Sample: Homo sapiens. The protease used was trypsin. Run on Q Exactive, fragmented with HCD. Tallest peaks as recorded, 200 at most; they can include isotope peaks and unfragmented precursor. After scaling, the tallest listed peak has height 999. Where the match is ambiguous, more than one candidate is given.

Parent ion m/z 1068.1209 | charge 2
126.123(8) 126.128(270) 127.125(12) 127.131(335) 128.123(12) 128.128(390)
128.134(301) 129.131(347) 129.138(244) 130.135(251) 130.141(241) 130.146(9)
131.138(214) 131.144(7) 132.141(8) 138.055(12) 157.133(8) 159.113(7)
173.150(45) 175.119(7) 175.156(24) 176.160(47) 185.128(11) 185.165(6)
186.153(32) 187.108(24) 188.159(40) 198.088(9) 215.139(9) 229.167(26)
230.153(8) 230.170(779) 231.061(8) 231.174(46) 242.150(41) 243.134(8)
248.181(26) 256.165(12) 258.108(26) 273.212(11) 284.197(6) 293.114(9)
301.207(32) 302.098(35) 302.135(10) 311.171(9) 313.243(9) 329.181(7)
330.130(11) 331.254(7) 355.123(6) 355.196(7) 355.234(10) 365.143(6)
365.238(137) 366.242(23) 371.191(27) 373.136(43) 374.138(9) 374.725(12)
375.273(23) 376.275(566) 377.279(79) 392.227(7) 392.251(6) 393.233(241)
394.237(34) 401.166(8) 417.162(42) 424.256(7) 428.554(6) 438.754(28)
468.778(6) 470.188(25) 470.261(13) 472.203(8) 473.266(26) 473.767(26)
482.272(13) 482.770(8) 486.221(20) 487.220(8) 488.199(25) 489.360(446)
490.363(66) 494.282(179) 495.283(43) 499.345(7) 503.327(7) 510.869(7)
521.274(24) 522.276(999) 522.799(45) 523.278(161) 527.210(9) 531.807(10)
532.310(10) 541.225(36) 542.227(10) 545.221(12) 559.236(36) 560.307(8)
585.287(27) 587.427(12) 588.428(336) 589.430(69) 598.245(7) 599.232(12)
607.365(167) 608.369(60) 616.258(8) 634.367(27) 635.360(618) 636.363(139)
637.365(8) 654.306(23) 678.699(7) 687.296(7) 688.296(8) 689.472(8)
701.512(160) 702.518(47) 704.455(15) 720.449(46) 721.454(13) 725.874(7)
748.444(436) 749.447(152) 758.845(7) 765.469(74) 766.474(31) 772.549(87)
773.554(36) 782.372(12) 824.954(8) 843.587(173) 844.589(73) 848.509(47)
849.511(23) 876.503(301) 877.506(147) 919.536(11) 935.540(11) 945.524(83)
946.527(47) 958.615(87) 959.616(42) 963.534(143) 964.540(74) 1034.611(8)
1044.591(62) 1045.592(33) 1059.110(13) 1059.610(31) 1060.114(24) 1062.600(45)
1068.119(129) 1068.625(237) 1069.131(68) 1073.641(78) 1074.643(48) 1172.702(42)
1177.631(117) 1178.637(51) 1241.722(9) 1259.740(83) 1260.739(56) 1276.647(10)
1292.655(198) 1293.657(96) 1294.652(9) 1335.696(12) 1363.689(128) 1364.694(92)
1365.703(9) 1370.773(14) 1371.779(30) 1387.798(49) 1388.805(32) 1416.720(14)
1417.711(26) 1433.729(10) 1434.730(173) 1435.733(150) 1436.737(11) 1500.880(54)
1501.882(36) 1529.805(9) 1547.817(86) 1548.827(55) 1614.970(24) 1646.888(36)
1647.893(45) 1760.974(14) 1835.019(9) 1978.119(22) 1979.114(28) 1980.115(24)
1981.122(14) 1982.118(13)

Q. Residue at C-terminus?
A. The residue is lysine (K).

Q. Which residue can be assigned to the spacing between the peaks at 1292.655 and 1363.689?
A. The two peaks differ by 71.034; this matches alanine (A), residue mass 71.037.

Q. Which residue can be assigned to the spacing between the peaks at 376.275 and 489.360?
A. They sit 113.085 apart, and that matches leucine or isoleucine (L/I) (residue mass 113.084).

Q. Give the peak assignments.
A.
376.275,y1 +K(tmt)
489.360,y2 +I
588.428,y3 +V
701.512,y4 +I
772.549,y5 +A
843.587,y6 +A
958.615,y7 +D
1073.641,y8 +D
1172.702,y9 +V
1259.740,y10 +S
1387.798,y11 +Q
1500.880,y12 +L
393.233,b1 +(tmt)-Y
522.276,b2 +E
635.360,b3 +I
748.444,b4 +L
876.503,b5 +Q
963.534,b6 +S
1062.600,b7 +V
1177.631,b8 +D
1292.655,b9 +D
1363.689,b10 +A
1434.730,b11 +A
1547.817,b12 +I
1646.888,b13 +V
1241.722,y10-H2O
1370.773,y11-NH3
945.524,b6-H2O
1044.591,b7-H2O
1416.720,b11-H2O
1417.711,b11-NH3
1529.805,b12-H2O
365.238,a1
494.282,a2
607.365,a3
720.449,a4
848.509,a5
935.540,a6
1034.611,a7
1335.696,a10
1059.110,precursor-H2O 2+
1059.610,precursor-NH3 2+
1068.119,precursor 2+
157.133,int(AI-CO)
159.113,int(SV-CO)
185.128,int(AI)
187.108,int(SV)
215.139,int(EI-CO)
231.061,int(DD)
242.150,int(LQ)
243.134,int(EI)
256.165,int(AAI)
258.108,int(DAA)
284.197,int(AIV)
302.098,int(DDA)
302.135,int(SVD)
311.171,int(LQS-H2O)
329.181,int(LQS)
330.130,int(VDD)
355.234,int(ILQ)
371.191,int(DAAI)
373.136,int(DDAA)
401.166,int(VDDA)
417.162,int(SVDD)
230.170,whole tag
126.123,tag reporter
126.128,tag reporter
127.125,tag reporter
127.131,tag reporter
128.123,tag reporter
128.128,tag reporter
128.134,tag reporter
129.131,tag reporter
129.138,tag reporter
130.135,tag reporter
130.141,tag reporter
130.146,tag reporter
131.138,tag reporter
131.144,tag reporter
132.141,tag reporter iso1
231.174,whole tag iso1
366.242,a1 iso1
374.138,int(DDAA) iso1
377.279,y1 iso1
394.237,b1 iso1
490.363,y2 iso1
495.283,a2 iso1
523.278,b2 iso1
589.430,y3 iso1
608.369,a3 iso1
636.363,b3 iso1
637.365,b3 iso2
702.518,y4 iso1
721.454,a4 iso1
749.447,b4 iso1
773.554,y5 iso1
844.589,y6 iso1
849.511,a5 iso1
877.506,b5 iso1
946.527,b6-H2O iso1
959.616,y7 iso1
964.540,b6 iso1
1045.592,b7-H2O iso1
1060.114,precursor-NH3 2+ iso1
1068.625,precursor 2+ iso1
1069.131,precursor 2+ iso2
1074.643,y8 iso1
1178.637,b8 iso1
1260.739,y10 iso1
1293.657,b9 iso1
1294.652,b9 iso2
1364.694,b10 iso1
1365.703,b10 iso2
1388.805,y11 iso1
1435.733,b11 iso1
1436.737,b11 iso2
1501.882,y12 iso1
1548.827,b12 iso1
1647.893,b13 iso1

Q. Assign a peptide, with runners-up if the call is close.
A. (tmt)-YEILQSVDDAAIVIK(tmt)
How sure: almost certain
Other candidates: none

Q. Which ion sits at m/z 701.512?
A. The peak at m/z 701.512 belongs to y4, i.e. the last 4 residues (IVIK), charge 1+.

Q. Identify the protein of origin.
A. Interleukin enhancer-binding factor 3 (ILF3, Q12906), residues 144 to 158.

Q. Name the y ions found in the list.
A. y1, y2, y3, y4, y5, y6, y7, y8, y9, y10, y11 and y12.

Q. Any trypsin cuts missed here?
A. No missed sites.